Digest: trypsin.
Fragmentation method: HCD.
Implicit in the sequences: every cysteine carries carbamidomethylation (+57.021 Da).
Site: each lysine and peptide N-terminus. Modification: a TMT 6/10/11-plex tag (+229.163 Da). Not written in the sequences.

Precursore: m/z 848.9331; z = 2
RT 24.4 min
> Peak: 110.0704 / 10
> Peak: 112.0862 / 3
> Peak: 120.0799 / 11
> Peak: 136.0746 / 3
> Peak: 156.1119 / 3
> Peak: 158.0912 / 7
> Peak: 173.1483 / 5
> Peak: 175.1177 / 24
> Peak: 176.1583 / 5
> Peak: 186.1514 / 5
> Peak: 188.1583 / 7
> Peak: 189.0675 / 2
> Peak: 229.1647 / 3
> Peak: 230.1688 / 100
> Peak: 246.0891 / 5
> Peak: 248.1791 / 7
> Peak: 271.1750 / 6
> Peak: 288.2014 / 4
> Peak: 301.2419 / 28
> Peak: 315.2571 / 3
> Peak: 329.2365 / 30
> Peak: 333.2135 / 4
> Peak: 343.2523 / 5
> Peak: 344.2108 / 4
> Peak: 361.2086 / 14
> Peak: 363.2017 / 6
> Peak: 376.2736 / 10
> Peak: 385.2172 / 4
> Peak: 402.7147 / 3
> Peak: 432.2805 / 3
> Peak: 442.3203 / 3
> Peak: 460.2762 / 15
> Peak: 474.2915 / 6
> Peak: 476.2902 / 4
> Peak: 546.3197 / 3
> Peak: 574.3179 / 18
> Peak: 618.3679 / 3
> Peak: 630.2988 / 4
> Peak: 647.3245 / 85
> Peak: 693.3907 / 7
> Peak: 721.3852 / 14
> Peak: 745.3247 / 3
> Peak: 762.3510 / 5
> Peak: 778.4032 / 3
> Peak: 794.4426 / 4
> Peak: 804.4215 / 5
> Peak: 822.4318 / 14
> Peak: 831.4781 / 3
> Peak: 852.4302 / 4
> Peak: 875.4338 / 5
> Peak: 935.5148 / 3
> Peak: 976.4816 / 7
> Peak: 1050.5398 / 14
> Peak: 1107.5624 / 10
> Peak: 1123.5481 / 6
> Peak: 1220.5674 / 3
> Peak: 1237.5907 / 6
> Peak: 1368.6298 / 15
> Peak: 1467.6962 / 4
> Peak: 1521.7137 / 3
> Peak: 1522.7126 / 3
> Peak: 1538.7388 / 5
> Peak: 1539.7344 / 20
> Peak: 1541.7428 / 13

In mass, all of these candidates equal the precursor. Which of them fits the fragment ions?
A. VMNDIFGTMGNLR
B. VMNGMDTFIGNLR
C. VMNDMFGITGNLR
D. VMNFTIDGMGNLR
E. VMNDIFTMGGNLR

D

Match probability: 0.99
Interpreted peaks:
175.1177 y1+
288.2014 y2+
647.3245 y6+
762.3510 y7+
875.4338 y8+
976.4816 y9+
1123.5481 y10+
1237.5907 y11+
1368.6298 y12+
329.2365 b1+
460.2762 b2+
574.3179 b3+
721.3852 b4+
822.4318 b5+
935.5148 b6+
1050.5398 b7+
1107.5624 b8+
158.0912 y1-NH3+
271.1750 y2-NH3+
385.2172 y3-NH3+
630.2988 y6-NH3+
745.3247 y7-NH3+
1220.5674 y11-NH3+
804.4215 b5-H2O+
301.2419 a1+
432.2805 a2+
546.3197 a3+
693.3907 a4+
794.4426 a5+
189.0675 internal GM
246.0891 internal MN
112.0862 imm. R-NH3
120.0799 imm. F
230.1688 intact tag